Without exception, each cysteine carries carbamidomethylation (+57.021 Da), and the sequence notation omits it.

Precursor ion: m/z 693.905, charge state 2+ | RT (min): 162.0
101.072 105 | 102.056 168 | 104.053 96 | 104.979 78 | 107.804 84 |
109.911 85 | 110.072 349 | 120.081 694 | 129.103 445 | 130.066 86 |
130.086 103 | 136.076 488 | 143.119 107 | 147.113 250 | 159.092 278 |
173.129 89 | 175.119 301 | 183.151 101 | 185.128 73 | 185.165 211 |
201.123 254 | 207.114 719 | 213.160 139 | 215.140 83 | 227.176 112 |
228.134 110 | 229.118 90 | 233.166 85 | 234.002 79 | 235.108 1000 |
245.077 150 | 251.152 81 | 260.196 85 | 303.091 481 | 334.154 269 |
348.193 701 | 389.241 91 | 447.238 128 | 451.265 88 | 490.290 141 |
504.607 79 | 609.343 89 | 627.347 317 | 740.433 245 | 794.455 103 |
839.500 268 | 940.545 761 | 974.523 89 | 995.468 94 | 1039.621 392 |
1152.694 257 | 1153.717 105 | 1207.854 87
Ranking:
1) SFLVTVIHTLEK (prob. 0.99)
Mods: none
Explained intensity: 66%
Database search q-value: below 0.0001
Order not shown by the fragments: S1-F2, L10-E11
Assigned peaks: 147.113 [y1], 389.241 [y3], 490.290 [y4], 627.347 [y5], 740.433 [y6], 839.500 [y7], 940.545 [y8], 1039.621 [y9], 1152.694 [y10], 235.108 [b2], 348.193 [b3], 129.103 [y1-H2O], 130.086 [y1-NH3], 609.343 [y5-H2O], 207.114 [a2], 173.129 [internal-VT-CO], 185.165 [internal-LV-CO], 201.123 [internal-VT], 213.160 [internal-LV], 215.140 [internal-TL], 251.152 [internal-IH], 451.265 [internal-TVIH], 102.056 [imm E], 110.072 [imm H], 120.081 [imm F]

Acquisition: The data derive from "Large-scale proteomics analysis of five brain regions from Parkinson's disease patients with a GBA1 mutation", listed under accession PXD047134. The sample was sourced from Homo sapiens. Sample conditions: material: brain tissue; clinical group: idiopathic Parkinson's disease. Digestion was done with trypsin. Fragmentation was carried out by HCD, with Q Exactive HF as the instrument.